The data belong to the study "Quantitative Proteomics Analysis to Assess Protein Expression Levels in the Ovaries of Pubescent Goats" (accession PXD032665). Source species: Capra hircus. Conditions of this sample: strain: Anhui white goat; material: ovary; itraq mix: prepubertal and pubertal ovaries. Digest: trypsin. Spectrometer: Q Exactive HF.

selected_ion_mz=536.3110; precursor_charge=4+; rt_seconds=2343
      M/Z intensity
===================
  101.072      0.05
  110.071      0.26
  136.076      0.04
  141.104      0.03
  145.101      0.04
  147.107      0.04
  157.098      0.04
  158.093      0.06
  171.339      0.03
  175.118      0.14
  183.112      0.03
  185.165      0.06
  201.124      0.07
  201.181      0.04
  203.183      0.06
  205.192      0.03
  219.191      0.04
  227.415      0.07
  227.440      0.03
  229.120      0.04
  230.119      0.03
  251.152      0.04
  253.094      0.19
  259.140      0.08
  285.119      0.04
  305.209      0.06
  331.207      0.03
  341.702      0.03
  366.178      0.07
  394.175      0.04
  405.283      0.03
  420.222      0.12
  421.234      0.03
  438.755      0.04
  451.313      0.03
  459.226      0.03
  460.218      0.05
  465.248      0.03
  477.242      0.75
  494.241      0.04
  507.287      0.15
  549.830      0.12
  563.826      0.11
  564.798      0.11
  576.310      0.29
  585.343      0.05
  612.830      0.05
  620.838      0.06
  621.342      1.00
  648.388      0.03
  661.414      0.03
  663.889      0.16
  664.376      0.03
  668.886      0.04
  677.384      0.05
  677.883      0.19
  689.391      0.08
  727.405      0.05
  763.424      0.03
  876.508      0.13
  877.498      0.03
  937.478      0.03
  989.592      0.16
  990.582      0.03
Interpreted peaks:
| m/z | ion |
|---|---|
| 175.118 | y1 |
| 420.222 | y4 |
| 477.242 | y5 |
| 576.310 | y6 |
| 689.391 | y7 |
| 229.120 | b2 |
| 661.414 | b3 |
| 331.207 | b3^2 |
| 876.508 | b5 |
| 438.755 | b5^2 |
| 989.592 | b6 |
| 563.826 | b7^2 |
| 621.342 | b8^2 |
| 677.883 | b9^2 |
| 727.405 | b10^2 |
| 158.093 | y1-NH3 |
| 259.140 | y2-NH3 |
| 459.226 | y5-H2O |
| 460.218 | y5-NH3 |
| 230.119 | y5-H2O^2 |
| 612.830 | b8-NH3^2 |
| 668.886 | b9-H2O^2 |
| 201.124 | a2 |
| 157.098 | VG internal |
| 253.094 | HD internal |
| 366.178 | IHD internal |
| 465.248 | HDIV internal |
| 763.424 | DK(+304.21)SQ internal |
| 101.072 | imm. Q |
| 110.071 | imm. H |
| 305.209 | cleaved tag |
Proposed peptides:
* LDK(+304.21)SQIHDIVLVGGSTR (99%)
Modifications: an iTRAQ 8-plex tag on K3; Chemical formula: C86[13C]7H160N27[15N]O29; Error: +1.8 ppm; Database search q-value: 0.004; Protein match: Heat shock protein 70kDa protein 8 (HSPA8, J7F3B7); Species: Capra hircus; Neutral mass: 2141.215 Da